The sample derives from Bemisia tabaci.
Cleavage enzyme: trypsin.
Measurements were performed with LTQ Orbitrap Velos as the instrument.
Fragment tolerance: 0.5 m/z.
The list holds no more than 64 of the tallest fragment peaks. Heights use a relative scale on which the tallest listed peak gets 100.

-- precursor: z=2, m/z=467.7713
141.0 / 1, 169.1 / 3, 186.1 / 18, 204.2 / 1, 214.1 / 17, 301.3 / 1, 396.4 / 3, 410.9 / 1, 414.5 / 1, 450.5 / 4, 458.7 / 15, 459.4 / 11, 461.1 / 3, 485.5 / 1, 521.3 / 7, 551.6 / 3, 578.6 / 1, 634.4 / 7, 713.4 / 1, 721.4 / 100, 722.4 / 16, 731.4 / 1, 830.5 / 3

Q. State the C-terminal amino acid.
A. K = lysine.

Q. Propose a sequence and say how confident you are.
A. NVSIAFVGK
ID confidence: 99%
Also possible: -

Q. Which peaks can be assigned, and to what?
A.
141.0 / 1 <n/a>, 169.1 / 3 <n/a>, 186.1 / 18 <a2 or y2-H2O>, 204.2 / 1 <y2>, 214.1 / 17 <b2>, 301.3 / 1 <n/a>, 396.4 / 3 <n/a>, 410.9 / 1 <n/a>, 414.5 / 1 <n/a>, 450.5 / 4 <y4>, 458.7 / 15 <parent-H2O^2+>, 459.4 / 11 <n/a>, 461.1 / 3 <n/a>, 485.5 / 1 <n/a>, 521.3 / 7 <y5>, 551.6 / 3 <n/a>, 578.6 / 1 <n/a>, 634.4 / 7 <y6>, 713.4 / 1 <b7-H2O>, 721.4 / 100 <y7>, 722.4 / 16 <y7 M+1>, 731.4 / 1 <b7>, 830.5 / 3 <n/a>